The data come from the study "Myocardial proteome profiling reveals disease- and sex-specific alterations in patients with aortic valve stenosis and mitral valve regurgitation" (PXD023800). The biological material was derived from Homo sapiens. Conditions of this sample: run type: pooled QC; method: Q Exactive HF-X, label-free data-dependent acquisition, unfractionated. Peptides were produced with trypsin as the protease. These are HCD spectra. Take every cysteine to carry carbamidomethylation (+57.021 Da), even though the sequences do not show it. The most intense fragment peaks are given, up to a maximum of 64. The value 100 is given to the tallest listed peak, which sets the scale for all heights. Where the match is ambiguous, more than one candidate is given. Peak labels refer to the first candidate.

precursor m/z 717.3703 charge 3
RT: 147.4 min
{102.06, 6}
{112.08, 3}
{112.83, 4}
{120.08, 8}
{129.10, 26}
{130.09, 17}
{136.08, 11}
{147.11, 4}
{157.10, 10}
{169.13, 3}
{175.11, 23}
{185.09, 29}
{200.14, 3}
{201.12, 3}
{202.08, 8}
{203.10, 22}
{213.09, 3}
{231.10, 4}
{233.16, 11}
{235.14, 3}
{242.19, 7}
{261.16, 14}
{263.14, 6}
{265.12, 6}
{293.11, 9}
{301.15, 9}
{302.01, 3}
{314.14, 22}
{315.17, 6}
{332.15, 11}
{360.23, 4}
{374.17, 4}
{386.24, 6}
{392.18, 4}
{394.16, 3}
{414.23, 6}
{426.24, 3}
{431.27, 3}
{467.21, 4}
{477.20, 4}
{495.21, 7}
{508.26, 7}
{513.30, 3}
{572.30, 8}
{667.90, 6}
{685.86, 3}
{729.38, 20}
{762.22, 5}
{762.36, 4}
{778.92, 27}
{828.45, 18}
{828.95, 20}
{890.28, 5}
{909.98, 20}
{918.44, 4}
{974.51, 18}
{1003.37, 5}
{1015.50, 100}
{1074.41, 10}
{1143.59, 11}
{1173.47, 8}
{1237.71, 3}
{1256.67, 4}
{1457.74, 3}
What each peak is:
ion	m/z
y5	762.36
y7 +GV	918.44
y8 +P	1015.50
y8^2	508.26
y9 +K	1143.59
y9^2	572.30
y11^2 +NL	685.86
y12 +S	1457.74
y12^2	729.38
y13^2 +V	778.92
y14^2 +V	828.45
y15^2 +Y	909.98
y16^2 +E	974.51
b2 +TT	203.10
b3 +E	332.15
b4 +Y	495.21
b2-H2O	185.09
b3-H2O	314.14
b4-H2O	477.20
a2	175.11
a4	467.21
internal GV-CO	129.10
internal GV	157.10
internal SN	202.08
internal TE-H2O	213.09
internal TE	231.10
internal YV-CO	235.14
internal LK	242.19
internal YV	263.14
internal EY-CO	265.12
internal EY	293.11
internal VSN	301.15
internal EYV-H2O	374.17
internal EYV	392.18
internal TEY	394.16
internal VSNL	414.23
imm E	102.06
imm F	120.08
imm Y	136.08
y14^2+i	828.95
What it could be:
#1 TTEYVVSNLKPGVNYYFR - 99%
Chemical formula: C100H148N24O29
Calculated monoisotopic mass: 2149.0844 Da
Intensity explained: 79%
Cleavages seen: 10 of 17
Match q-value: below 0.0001
Source protein: Titin (TTN, Q8WZ42)
Location: 28151-28168
Protein's organism: Homo sapiens
Precursor neutral mass: 2149.089 Da
Stretches of unproven order: N8-L9, G12-V13, N14-R18